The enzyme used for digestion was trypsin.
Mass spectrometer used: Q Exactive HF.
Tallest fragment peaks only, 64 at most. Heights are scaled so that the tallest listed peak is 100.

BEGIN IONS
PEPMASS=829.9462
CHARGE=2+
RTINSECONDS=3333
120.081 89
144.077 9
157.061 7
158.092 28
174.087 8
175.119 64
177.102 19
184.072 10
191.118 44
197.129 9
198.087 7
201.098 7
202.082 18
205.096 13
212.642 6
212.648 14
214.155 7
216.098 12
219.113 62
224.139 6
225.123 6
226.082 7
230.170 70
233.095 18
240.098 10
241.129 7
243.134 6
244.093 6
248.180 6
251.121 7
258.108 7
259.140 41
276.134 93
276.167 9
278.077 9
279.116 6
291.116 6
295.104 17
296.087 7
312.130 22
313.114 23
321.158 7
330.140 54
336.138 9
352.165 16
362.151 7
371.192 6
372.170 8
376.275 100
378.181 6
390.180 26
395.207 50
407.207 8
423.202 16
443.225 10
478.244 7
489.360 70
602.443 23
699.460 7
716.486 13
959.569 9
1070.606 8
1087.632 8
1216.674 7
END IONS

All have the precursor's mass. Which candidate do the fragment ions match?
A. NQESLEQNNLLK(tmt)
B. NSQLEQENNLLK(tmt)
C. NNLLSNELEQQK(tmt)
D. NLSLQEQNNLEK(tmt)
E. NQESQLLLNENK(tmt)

NSQLEQENNLLK(tmt), labeled B. Matching the b and y ions to the spectrum gives 5 for A, 10 for B, 1 for C, 1 for D and 2 for E.

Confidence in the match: very high, 99%
Fragment assignments:
174.087 → a2
184.072 → b2-H2O
202.082 → b2
230.170 → intact tag
312.130 → b3-H2O
313.114 → b3-NH3
330.140 → b3
371.192 → int. QLE
376.275 → y1
443.225 → b4
489.360 → y2
602.443 → y3
699.460 → y4-NH3
716.486 → y4
959.569 → y6
1070.606 → y7-NH3
1087.632 → y7
1216.674 → y8